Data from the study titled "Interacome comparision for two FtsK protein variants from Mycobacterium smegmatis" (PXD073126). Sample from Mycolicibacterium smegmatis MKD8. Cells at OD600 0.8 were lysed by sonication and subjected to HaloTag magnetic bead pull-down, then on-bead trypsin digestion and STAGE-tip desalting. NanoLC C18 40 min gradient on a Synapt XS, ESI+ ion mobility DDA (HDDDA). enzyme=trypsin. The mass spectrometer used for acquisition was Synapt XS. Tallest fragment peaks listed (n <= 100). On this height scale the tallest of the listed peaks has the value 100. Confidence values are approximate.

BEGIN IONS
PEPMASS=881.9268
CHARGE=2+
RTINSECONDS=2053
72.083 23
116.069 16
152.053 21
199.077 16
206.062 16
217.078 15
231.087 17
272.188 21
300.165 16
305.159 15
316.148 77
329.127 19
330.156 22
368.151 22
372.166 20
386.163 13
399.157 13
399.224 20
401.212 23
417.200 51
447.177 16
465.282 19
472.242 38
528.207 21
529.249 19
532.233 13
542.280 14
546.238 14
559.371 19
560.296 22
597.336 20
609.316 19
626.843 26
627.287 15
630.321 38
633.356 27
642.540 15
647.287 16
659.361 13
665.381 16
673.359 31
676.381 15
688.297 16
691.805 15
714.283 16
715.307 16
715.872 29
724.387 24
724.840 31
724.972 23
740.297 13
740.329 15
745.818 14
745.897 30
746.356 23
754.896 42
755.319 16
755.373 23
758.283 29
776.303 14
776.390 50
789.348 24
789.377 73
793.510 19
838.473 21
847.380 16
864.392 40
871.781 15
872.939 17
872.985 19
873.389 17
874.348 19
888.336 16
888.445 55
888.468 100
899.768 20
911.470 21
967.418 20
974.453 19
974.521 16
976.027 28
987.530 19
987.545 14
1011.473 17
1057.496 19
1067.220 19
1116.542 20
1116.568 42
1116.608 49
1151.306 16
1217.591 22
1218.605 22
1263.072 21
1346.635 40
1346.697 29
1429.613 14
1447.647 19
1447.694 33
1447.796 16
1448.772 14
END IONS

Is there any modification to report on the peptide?
No, none.

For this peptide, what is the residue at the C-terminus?
Arginine, i.e. R.

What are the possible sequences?
#1 TDVTETEVVTESAEPR	high

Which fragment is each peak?
mz,ion
401.212,y3
472.242,y4
789.377,y7
888.445,y8
987.530,y9
1116.542,y10
1217.591,y11
609.316,y11²⁺
1346.635,y12
1447.694,y13
217.078,b2
316.148,b3
417.200,b4
546.238,b5
647.287,b6
974.453,b9
1057.496,b10-H2O
873.389,prec-NH3²⁺
72.083,imm V
1218.605,y11 13C

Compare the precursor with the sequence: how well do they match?
By calculation the m/z is 881.9207, which means an error of +6.9 ppm.

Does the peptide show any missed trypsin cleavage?
None present.